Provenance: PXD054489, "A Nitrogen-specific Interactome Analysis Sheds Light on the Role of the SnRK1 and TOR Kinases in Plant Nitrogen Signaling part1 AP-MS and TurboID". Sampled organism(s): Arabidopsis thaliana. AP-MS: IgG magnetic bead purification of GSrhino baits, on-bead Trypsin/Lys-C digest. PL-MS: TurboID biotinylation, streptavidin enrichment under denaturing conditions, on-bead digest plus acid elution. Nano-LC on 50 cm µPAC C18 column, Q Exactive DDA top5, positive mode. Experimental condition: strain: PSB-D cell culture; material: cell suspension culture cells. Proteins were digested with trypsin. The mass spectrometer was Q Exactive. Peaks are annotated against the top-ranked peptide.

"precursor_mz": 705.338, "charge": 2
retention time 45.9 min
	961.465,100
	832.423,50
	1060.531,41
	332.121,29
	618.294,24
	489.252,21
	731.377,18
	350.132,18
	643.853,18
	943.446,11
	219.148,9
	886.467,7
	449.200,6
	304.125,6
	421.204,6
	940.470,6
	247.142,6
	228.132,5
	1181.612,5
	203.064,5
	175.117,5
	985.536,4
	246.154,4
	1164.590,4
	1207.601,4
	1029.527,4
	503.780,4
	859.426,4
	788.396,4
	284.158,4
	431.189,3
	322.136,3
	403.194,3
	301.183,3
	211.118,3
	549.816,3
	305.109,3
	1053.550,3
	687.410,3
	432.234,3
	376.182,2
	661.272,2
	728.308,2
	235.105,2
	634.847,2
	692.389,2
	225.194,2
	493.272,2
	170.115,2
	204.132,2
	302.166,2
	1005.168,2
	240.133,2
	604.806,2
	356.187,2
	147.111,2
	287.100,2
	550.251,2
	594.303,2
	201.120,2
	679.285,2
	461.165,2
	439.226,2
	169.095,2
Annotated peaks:
m/z 175.117: y1
m/z 246.154: y2
m/z 432.234: y3
m/z 489.252: y4
m/z 618.294: y5
m/z 731.377: y6
m/z 832.423: y7
m/z 961.465: y8
m/z 1060.531: y9
m/z 1207.601: y10
m/z 203.064: b2
m/z 350.132: b3
m/z 449.200: b4
m/z 679.285: b6
m/z 943.446: y8-H2O
m/z 332.121: b3-H2O
m/z 431.189: b4-H2O
m/z 661.272: b6-H2O
m/z 322.136: a3
m/z 421.204: a4
m/z 219.148: internal FV-CO
m/z 235.105: internal SF
m/z 247.142: internal FV
m/z 376.182: internal FVE
Sequences that fit:
* N(+0.98)SFVETLEGWAR: very high, 98%
Chemical formula: C63H92N16O21
Calculated monoisotopic mass: 1408.6623 Da
Precursor neutral mass: 1408.661 Da